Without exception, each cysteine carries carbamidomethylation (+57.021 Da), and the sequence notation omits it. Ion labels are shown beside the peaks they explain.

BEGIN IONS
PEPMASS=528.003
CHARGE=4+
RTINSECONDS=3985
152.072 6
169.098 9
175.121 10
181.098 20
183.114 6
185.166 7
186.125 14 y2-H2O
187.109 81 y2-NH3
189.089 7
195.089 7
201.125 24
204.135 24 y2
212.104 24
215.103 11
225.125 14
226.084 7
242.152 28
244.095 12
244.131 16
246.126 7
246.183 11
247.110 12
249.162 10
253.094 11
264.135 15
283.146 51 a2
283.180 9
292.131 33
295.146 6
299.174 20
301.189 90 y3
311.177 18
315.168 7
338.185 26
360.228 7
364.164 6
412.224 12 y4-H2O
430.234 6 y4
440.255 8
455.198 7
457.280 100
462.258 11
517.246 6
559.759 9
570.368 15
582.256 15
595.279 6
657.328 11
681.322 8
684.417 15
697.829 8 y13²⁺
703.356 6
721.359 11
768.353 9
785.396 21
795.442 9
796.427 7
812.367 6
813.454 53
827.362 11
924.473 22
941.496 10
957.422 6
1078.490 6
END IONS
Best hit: FYQYIHDQVGH(+15.99)GAFEPGK
Probability: 15%
Competing matches: FYQYIH(+15.99)DQVGHGAFEPGK (confidence 15%)
These differ only in where the modification sits.

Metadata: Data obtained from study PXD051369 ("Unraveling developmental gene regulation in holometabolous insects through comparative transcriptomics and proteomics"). Material from Bombyx mori was analysed. Conditions of this sample: material: whole animal; time: egg, freshly laid (white); stage: egg. Proteolytic enzyme: trypsin. MS instrument: Orbitrap Exploris 480 | fragmentation: HCD.